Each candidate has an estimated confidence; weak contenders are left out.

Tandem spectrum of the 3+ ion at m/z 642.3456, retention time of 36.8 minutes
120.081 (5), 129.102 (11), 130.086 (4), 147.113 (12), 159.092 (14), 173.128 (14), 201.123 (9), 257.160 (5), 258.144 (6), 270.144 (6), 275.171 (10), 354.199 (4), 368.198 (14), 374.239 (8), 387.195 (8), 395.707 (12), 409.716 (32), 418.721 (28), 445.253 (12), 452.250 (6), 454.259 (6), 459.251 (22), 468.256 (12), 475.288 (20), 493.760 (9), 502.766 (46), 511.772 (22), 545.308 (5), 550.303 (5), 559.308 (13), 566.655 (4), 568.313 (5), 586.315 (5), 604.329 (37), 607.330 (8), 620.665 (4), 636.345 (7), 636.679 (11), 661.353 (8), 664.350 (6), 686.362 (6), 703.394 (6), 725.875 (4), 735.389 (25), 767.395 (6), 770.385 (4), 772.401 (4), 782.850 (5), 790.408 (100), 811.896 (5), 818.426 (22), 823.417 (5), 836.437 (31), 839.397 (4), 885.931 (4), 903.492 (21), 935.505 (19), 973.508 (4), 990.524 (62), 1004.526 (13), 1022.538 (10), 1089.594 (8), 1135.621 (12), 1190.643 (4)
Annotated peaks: 147.113: y1, 275.171: y2, 374.239: y3, 475.288: y4, 604.329: y5, 790.408: y6, 395.707: y6 2+, 903.492: y7, 452.250: y7 2+, 990.524: y8, 1089.594: y9, 1190.643: y10, 772.401: y14 2+, 607.330: b6, 664.350: b7, 735.389: b8, 368.198: b8 2+, 836.437: b9, 418.721: b9 2+, 935.505: b10, 468.256: b10 2+, 1022.538: b11, 511.772: b11 2+, 1135.621: b12, 568.313: b12 2+, 661.353: b13 2+, 725.875: b14 2+, 129.102: y1-H2O, 130.086: y1-NH3, 257.160: y2-H2O, 258.144: y2-NH3, 586.315: y5-H2O, 387.195: y6-NH3 2+, 818.426: b9-H2O, 409.716: b9-H2O 2+, 459.251: b10-H2O 2+, 1004.526: b11-H2O, 502.766: b11-H2O 2+, 559.308: b12-H2O 2+, 767.395: b15-H2O 2+, 636.345: precursor-H2O 3+, 173.128: int. TV-CO, 201.123: int. TV, 159.092: imm W, 636.679: precursor-H2O 3+ iso1
Best hit: AGPRPQGATVSLWETVQK
Match confidence: high
Mods: none
Calculated mass: 1924.0167 Da
Intensity explained: 88%
Backbone bonds with an ion: 13 of 17
Order not shown by the fragments: A1-R4, P5-Q6

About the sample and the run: Fragmentation | HCD. No biological sample was used; the peptides were synthesised.